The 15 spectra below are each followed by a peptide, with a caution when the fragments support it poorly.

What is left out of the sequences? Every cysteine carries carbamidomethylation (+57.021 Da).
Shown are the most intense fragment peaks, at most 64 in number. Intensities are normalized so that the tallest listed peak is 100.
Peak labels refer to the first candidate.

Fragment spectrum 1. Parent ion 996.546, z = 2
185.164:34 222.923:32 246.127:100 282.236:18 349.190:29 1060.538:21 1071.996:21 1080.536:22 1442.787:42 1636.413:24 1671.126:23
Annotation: 349.190: y3+, 1060.538: b11-H2O+, 1442.787: y14+
Ranked matches:
1. EIGLHGASLAELEPILMAK (confidence 0.60)
2. something else (confidence 0.40)

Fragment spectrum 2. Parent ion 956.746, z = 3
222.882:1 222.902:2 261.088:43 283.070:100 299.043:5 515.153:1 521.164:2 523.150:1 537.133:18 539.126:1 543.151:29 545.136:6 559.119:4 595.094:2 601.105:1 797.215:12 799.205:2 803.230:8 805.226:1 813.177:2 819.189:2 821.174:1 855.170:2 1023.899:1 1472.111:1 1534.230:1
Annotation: no ion series assigned
Ranked matches: unidentified

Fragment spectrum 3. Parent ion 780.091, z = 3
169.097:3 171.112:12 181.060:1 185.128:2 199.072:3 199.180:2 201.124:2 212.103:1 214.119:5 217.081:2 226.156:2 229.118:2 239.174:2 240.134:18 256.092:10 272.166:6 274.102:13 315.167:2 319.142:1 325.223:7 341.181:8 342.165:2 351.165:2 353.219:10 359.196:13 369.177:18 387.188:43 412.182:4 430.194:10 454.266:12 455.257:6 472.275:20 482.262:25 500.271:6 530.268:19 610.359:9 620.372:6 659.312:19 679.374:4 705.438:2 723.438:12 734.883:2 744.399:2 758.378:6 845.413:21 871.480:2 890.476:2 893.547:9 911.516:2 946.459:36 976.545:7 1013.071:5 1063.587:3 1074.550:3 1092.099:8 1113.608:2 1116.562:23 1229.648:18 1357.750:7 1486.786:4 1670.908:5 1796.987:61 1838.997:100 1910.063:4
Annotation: no ion series assigned
Ranked matches: no peptide assigned

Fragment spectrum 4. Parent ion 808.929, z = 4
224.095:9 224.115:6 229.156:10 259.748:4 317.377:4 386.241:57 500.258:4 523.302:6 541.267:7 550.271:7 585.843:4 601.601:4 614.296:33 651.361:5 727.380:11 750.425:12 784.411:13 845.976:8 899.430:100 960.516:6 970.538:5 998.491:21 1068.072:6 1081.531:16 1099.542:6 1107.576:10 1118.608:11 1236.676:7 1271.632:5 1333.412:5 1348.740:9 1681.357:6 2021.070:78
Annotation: no ion series assigned
Ranked matches: not identified

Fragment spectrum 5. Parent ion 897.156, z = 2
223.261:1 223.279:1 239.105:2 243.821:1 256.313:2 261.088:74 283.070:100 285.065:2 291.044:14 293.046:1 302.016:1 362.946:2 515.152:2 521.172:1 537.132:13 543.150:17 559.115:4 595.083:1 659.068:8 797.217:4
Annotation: no ion series assigned
Ranked matches: none found

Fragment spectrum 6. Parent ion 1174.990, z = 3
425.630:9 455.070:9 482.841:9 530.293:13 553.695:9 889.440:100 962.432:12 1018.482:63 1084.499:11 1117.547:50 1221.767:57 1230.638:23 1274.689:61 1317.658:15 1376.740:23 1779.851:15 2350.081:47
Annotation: 530.293: b5+, 1221.767: b12+, 1274.689: y13+
Ranked matches:
1. KNSTVPVGLIVLPTSASSPLSVTPVGNSSIIMTAGK (confidence 0.60)
2. something else (confidence 0.40)

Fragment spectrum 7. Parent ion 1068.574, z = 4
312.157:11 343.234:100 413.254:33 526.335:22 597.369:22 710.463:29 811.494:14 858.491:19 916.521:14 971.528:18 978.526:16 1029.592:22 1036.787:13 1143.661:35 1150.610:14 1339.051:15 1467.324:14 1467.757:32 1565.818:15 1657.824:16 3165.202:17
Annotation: 312.157: int(PVD), 343.234: y3+, 413.254: b4+, 526.335: b5+, 597.369: b6+, 710.463: b7+, 811.494: b8+, 858.491: y8+, 978.526: b18-H2O++, 1029.592: b10+, 1143.661: b11+, 1339.051: y37+++
Ranked matches:
1. KQGVLALTFANPVDYDKILEDDRLSIVGLNDMQAGKPVK (confidence 0.90)
Residues whose order the peaks leave open: K1-Q2, G3-V4, F9-A10, P12-D31, M32-K36, P37-K39

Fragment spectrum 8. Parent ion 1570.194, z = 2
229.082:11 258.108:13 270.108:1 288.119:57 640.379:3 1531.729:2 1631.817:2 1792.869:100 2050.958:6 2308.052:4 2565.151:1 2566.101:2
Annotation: 2566.101: b21+
Ranked matches:
1. MCACPCHDNMYQLVRNTVALMAQAER (confidence 0.60)
2. something else (confidence 0.40)

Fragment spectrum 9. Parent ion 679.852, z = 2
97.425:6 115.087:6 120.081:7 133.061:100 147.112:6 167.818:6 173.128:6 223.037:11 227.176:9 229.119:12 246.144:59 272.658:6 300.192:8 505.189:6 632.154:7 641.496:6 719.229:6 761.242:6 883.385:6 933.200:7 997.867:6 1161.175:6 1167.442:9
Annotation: no ion series assigned
Ranked matches: no confident match

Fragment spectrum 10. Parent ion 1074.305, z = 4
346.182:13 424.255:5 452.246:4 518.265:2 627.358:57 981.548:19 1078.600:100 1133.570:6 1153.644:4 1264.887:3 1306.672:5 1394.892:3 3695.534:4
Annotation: 346.182: y3+, 627.358: y6+, 981.548: y10+, 1078.600: y11+
Ranked matches:
1. MNSSNTIYFLQTDVKPVVLAAFNSSLFNNPPSGIPAIGNR (confidence 0.60)
2. something else (confidence 0.40)

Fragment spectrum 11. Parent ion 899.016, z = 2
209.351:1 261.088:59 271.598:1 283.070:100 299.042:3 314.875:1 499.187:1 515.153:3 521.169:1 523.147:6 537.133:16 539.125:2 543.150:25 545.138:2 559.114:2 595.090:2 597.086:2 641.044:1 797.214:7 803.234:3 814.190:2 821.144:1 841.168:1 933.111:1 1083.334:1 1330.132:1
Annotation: no ion series assigned
Ranked matches: unidentified

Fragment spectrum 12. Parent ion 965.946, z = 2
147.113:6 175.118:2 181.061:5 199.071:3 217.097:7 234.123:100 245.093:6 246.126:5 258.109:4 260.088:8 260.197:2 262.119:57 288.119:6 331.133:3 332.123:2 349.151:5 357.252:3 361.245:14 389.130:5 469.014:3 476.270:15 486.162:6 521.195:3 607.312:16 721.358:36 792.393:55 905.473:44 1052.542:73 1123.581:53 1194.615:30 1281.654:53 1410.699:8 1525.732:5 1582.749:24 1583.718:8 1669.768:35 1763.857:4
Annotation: no ion series assigned
Ranked matches: none found

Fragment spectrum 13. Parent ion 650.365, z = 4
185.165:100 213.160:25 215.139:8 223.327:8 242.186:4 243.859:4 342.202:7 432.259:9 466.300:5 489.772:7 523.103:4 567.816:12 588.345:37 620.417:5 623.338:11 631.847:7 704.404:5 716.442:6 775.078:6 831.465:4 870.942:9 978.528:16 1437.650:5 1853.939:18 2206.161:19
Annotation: no ion series assigned
Ranked matches: unknown

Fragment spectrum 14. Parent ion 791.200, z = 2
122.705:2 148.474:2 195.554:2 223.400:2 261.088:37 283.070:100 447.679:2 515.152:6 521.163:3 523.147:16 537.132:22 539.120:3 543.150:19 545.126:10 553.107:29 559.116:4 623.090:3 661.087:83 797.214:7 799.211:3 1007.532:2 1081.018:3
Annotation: no ion series assigned
Ranked matches: no reliable match

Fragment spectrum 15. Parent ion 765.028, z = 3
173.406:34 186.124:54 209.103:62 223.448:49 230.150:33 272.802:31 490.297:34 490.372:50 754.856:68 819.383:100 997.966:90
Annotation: 754.856: y12++, 819.383: y13++
Ranked matches:
1. (ac)-EKNEIEGFEEERQTQTQR (confidence 0.40)
2. EK(ac)NEIEGFEEERQTQTQR (confidence 0.15)
3. something else (confidence 0.45)

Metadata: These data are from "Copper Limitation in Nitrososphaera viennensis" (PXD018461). This sample is of Nitrososphaera viennensis EN76 origin. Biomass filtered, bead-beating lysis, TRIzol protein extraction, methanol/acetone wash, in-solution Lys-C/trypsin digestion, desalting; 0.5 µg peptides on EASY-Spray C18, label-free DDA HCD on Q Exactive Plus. The protein sample was treated with trypsin for digestion. Analysis was carried out on Q Exactive Plus. Charge deconvolution was applied to those fragments whose charge was readable.